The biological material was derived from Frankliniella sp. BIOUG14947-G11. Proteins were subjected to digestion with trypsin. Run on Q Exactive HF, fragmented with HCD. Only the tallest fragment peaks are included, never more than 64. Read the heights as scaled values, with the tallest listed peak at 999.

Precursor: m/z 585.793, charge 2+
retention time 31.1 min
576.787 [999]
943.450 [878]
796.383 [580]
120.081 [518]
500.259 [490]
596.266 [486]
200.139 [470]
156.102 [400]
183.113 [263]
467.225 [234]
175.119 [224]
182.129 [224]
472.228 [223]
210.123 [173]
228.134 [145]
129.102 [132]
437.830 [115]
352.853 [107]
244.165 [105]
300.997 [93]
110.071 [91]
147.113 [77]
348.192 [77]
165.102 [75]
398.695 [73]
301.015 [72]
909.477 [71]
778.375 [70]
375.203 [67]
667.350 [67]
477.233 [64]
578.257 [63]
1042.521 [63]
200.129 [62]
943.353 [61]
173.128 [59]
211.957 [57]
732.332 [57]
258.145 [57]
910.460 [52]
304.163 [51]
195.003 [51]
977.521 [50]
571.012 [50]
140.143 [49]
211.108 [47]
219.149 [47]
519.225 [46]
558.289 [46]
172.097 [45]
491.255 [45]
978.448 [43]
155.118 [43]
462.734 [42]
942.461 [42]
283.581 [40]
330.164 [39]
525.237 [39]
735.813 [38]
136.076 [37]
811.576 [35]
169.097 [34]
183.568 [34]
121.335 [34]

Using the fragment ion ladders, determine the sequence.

The precursor m/z of 585.793 at charge 2+ translates to a neutral mass of 1169.571 Da.

Start at 19.018 (water plus a proton) and follow the y series from the C-terminus:
y1 175.119: +156.101 = R
y2 304.163: +129.044 = E
y3 467.225: +163.062 = Y
y4 596.266: +129.041 = E
y? 796.383: +200.117 = a gap that fits L/I + S, or T + V (order open)
y? 943.450: +147.067 = F
y? 1042.521: +99.071 = V
Remainder from the last y ion to MH+: 128.06 = Q

b series (read from the N-terminus; start 1.007, a proton):
b2 228.134: +227.127 = a gap that fits A + R, or L/I + N, or Q + V (order open)
b3 375.203: +147.069 = F

These singly charged ions give only part of the sequence: QVF(200.117 Da)EYER.

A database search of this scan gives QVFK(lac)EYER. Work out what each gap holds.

Gap 200.117 -> K(lac) (200.116)
Total: 1169.572 Da calculated, 1169.571 Da from the precursor.

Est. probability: 90%
Marked peaks: y1 175.119, y2 304.163, y3 467.225, y4 596.266, y5 796.383, y5^2 398.695, y6 943.450, y6^2 472.228, y7 1042.521, b2 228.134, b3 375.203, y4-H2O 578.257, y5-H2O 778.375, b2-H2O 210.123, b2-NH3 211.108, b4-NH3 558.289, b7-H2O 978.448, a2 200.139, precursor-H2O^2 576.787, int(K(lac)E) 330.164, int(FK(lac)) 348.192, int(FK(lac)E) 477.233, F immonium 120.081, Y immonium 136.076